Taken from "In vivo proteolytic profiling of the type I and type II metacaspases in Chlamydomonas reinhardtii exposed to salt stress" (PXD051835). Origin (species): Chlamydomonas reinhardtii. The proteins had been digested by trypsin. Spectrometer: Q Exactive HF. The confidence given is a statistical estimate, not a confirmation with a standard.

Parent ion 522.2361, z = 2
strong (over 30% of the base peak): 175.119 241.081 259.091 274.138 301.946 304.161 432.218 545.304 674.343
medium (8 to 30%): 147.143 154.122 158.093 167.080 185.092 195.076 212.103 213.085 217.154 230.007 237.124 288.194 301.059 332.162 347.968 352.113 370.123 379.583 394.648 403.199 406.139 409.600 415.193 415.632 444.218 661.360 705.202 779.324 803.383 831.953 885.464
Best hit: (-17.03)-QEEELQER 99%
Modified residues: cyclisation to pyroglutamate on the N-terminus
Elemental formula: C42H66N12O19
Explained intensity: 51%
Bond coverage: 6 of 7
Taxon: Chlamydomonas reinhardtii
Precursor neutral mass: 1042.458 Da
Residues whose order the peaks leave open: Q1-E2
Fragment annotation:
- 158.093: y1-NH3
- 175.119: y1
- 213.085: a2
- 241.081: b2
- 259.091: EE internal
- 304.161: y2
- 352.113: b3-H2O
- 370.123: b3
- 415.193: y3-NH3
- 432.218: y3
- 545.304: y4
- 674.343: y5
- 803.383: y6